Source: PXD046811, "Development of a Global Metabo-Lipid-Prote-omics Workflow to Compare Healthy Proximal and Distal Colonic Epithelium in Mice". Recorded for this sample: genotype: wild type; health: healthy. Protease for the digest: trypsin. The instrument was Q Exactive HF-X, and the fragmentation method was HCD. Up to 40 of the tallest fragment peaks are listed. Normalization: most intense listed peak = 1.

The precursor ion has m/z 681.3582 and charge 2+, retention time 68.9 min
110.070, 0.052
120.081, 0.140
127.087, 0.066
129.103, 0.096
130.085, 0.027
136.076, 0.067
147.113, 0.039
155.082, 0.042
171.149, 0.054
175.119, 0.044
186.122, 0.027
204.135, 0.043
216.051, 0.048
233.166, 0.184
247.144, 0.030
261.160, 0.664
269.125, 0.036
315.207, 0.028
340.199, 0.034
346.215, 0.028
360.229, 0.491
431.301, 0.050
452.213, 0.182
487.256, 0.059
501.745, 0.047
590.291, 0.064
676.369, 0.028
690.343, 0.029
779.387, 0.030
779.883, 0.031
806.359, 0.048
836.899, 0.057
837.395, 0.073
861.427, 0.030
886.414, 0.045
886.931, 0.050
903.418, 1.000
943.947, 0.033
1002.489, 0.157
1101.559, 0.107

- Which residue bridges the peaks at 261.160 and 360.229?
  Taking the difference yields 99.069, in agreement with valine (V), residue mass 99.068.

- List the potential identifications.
  LFVVPTDESQAR (99%)

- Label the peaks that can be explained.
  903.42 (y8); 261.16 (b2); 360.23 (b3); 233.17 (a2); 452.21 (y8++); 1002.49 (y9); 120.08 (imm F); 1101.56 (y10); 590.29 (y5); 806.36 (y7); 501.75 (y9++); 175.12 (y1); 247.14 (FV internal); 346.22 (FVV internal)

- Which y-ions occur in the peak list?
  y1, y5, y7, y8, y9 and y10.

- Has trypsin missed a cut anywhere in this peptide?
  It has none.

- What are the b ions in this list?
  b2 and b3.

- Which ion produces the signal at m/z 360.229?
  Ion: b3. m/z: 360.229. Corresponds to the first 3 residues (LFV), charge 1+.